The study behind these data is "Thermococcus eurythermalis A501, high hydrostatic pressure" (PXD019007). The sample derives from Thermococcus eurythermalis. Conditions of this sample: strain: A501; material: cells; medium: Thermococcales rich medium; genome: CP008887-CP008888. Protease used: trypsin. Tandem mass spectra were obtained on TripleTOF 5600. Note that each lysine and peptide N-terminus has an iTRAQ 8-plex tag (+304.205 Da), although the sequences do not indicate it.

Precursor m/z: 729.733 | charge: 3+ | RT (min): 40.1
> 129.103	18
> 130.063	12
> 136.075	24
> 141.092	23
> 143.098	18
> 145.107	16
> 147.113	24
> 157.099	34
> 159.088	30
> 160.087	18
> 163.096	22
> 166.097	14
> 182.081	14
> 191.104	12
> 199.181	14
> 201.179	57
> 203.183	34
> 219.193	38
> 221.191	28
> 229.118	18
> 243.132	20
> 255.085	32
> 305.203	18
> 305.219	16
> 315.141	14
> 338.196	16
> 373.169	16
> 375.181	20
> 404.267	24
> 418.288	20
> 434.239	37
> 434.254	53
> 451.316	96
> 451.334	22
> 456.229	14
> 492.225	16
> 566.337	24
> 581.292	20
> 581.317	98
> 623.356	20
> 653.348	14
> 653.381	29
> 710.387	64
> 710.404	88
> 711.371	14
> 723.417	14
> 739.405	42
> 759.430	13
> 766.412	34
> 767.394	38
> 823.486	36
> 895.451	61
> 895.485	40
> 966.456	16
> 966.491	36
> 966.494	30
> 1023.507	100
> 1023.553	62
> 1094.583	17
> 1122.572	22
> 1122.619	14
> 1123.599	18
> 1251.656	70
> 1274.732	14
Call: EFWQAGVELIGSDK
Confidence: 0.99
Mods: only the fixed ones
Chemical formula: C86[13C]14H155N23[15N]2O29
Protein: Histidine--tRNA ligase (hisS, A0A097QSC5)
Neutral mass: 2186.177 Da
Residues the ladder does not order: none
Ions assigned: 1023.51: b6, 581.32: b2, 451.32: y1, 710.40: y4, 1251.66: b8, 895.45: b4, 434.25: b1, 739.41: a3, 767.39: b3, 823.49: y5, 159.09: imm W, 966.49: b5, 653.38: y3, 566.34: y2, 1122.57: b7, 243.13: EL internal, 229.12: VE internal, 1094.58: a7, 373.17: IGSD internal, 1274.73: y10-H2O